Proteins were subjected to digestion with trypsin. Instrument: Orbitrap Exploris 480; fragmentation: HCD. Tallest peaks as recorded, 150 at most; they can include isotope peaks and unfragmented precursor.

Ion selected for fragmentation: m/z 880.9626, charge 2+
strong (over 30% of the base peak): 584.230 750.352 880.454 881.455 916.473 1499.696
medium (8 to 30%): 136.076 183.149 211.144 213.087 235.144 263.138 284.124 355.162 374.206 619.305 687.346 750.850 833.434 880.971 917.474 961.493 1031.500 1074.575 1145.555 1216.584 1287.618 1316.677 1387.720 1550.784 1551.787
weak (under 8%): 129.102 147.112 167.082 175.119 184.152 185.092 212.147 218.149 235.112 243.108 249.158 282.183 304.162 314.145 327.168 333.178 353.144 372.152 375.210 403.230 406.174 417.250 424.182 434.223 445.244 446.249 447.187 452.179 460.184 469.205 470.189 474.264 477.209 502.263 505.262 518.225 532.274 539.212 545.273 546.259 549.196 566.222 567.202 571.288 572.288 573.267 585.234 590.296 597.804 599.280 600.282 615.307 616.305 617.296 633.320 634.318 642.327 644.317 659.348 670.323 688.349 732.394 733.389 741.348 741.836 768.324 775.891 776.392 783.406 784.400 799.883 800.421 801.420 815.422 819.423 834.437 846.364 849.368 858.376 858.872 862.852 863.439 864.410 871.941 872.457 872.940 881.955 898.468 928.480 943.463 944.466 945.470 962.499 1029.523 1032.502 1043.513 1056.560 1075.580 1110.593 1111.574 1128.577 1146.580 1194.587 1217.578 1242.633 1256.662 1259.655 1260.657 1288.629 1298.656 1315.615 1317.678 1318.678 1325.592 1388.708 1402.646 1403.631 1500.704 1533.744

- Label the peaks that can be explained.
  - 183.15: a2+
- 211.14: b2+
- 1316.68: y13+
- 961.49: y9+
- 1550.78: y15+
- 1074.58: y10+
- 1387.72: y14+
- 374.21: b3+
- 136.08: Y immonium
- 833.43: y8+
- 687.35: b7+
- 1551.79: y15+ isotope
- 633.32: y6+
- 1317.68: y13+ isotope
- 445.24: b4+
- 218.15: y2+
- 505.26: y5+
- 962.50: y9+ isotope
- 732.39: y7+
- 1259.66: y12+
- 1075.58: y10+ isotope
- 599.28: b6-NH3+
- 616.31: b6+
- 670.32: b7-NH3+
- 434.22: y4+
- 944.47: y9-NH3+
- 800.42: b8+
- 147.11: y1+
- 333.18: y3+
- 872.46: p-NH3++
- 1260.66: y12+ isotope
- 783.41: b8-NH3+
- 834.44: y8+ isotope
- 129.10: y1-H2O+
- 928.48: b9+
- 502.26: b5+
- 417.25: a4+
- 1128.58: y11-NH3+
- 775.89: y15++
- 212.15: b2+ isotope
- 184.15: a2+ isotope
- 688.35: b7+ isotope
- 1029.52: b10+
- 375.21: b3+ isotope
- 243.11: int AGN
- 634.32: y6+ isotope
- 659.35: a7+
- 945.47: y9-NH3+ isotope
- 406.17: int YAGN
- 615.31: y6-H2O+
- 801.42: b8+ isotope
- 776.39: y15++ isotope
- 314.15: int AGNA
- 1318.68: y13+ 2nd isotope
- 600.28: b6-NH3+ isotope
- 815.42: y8-H2O+
- 1533.74: y15-NH3+
- 1056.56: y10-H2O+
- 446.25: b4+ isotope
- 1110.59: b11-H2O+
- 1111.57: b11-NH3+
- 1242.63: y12-NH3+
- 1256.66: b12+
- 1298.66: y13-H2O+

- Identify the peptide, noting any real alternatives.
    PIYAGNAIQTVQATDAK (near certain)